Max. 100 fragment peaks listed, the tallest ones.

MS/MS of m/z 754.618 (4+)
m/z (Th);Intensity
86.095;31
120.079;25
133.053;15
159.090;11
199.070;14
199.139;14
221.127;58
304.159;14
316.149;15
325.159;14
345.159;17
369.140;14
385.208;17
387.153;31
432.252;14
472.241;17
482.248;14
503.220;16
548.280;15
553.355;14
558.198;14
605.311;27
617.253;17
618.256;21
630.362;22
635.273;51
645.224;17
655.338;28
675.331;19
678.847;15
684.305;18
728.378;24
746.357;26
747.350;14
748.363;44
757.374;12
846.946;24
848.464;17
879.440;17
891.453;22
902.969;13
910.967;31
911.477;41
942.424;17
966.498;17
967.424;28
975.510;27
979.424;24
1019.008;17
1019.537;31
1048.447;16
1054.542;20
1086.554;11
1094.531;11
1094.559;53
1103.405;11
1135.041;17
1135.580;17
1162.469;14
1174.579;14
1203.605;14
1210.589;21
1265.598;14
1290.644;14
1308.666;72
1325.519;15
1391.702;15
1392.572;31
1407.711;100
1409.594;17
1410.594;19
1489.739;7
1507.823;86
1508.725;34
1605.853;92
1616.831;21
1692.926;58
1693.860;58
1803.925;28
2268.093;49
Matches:
1. TFDN(+0.98)GVIC(+57.02)ASEQSVVVVDSVYDAVRER - probable
Molecular formula: C128H203N35O47S
Monoisotopic mass: 3014.4291 Da
Matched intensity: 51%
Bonds covered: 13 of 26
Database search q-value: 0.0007
Protein match: Bifunctional aldehyde-alcohol dehydrogenase AdhE (adhE, P0A9Q8)
Protein positions: 239-265
Residues the ladder does not order: T1-V6, V17-D18, S19-D22, A23-R25, E26-R27
Fragment assignments:
mz,ion
304.159,y2
630.362,y5
1094.559,y9
1308.666,y11
1407.711,y12
1605.853,y14
846.946,y15 2+
910.967,y16 2+
975.510,y17 2+
1019.008,y18 2+
1054.542,y19 2+
2268.093,y20
635.273,b6
748.363,b7
979.424,b9
1410.594,b13
728.378,y6-NH3
1290.644,y11-H2O
1489.739,y13-NH3
1803.925,y16-NH3
966.498,y17-H2O 2+
617.253,b6-H2O
1048.447,b10-H2O
1392.572,b13-H2O
221.127,a2
345.159,internal IC(+57.02)A
385.208,internal N(+0.98)GVI
387.153,internal DN(+0.98)GV
86.095,imm(L/I)
120.079,imm(F)
911.477,y16 2+ iso1

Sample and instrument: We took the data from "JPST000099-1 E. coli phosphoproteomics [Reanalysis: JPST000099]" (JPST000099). The sample was obtained from Escherichia coli. Conditions of this sample: extract: phosphopeptide enrichment. Enzyme used for proteolysis: trypsin. The data come from TripleTOF 5600.